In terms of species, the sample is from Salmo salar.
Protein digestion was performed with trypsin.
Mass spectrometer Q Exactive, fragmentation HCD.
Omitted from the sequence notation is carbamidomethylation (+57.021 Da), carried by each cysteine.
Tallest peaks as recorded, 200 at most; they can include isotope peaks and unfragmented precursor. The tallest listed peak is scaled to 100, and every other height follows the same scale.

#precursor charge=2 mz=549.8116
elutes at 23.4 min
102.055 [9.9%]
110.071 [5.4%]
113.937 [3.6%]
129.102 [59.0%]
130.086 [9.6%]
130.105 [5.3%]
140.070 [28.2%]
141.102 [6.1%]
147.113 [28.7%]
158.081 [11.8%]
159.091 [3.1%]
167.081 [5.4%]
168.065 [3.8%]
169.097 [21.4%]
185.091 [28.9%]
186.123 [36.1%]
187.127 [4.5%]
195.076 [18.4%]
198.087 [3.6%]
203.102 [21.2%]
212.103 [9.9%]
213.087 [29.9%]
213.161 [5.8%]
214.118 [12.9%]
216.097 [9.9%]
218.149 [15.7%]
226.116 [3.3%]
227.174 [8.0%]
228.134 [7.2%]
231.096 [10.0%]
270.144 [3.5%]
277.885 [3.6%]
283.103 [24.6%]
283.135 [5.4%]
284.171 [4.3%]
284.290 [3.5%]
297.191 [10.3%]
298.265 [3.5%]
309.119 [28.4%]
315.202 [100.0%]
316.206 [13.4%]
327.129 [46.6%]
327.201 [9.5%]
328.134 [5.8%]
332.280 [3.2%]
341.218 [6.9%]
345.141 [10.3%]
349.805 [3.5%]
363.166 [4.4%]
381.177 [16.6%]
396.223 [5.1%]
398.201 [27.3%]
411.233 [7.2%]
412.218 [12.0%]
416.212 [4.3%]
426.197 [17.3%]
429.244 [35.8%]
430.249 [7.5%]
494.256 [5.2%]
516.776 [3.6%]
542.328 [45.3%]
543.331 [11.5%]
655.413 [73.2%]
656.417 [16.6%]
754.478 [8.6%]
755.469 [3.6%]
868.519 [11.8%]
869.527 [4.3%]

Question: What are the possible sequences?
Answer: {"ETNVLLNPAK": 0.99}

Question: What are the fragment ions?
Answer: 102.06 = a1; 129.10 = y1-H2O; 130.09 = y1-NH3; 130.11 = y1-H2O M+1; 141.10 = PA-CO internal; 147.11 = y1; 169.10 = PA internal; 186.12 = NV-CO internal; 187.13 = NV-CO internal M+1; 198.09 = TN-H2O internal; 203.10 = a2; 212.10 = NP internal; 213.09 = b2-H2O; 213.16 = VL internal; 214.12 = NV internal; 216.10 = TN internal; 218.15 = y2; 227.17 = LL internal; 228.13 = LN internal; 231.10 = b2; 297.19 = y3-H2O; 315.20 = y3; 316.21 = y3 M+1; 327.13 = b3-H2O; 327.20 = NVL internal; 328.13 = b3-H2O M+1; 341.22 = LLN internal; 345.14 = b3; 396.22 = LNPA internal; 411.23 = y4-H2O; 412.22 = y4-NH3; 426.20 = b4-H2O; 429.24 = y4; 430.25 = y4 M+1; 542.33 = y5; 543.33 = y5 M+1; 655.41 = y6; 656.42 = y6 M+1; 754.48 = y7; 868.52 = y8; 869.53 = y8 M+1

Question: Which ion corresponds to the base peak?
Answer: m/z 315.202, ion y3, the last 3 residues (PAK), charge 1+.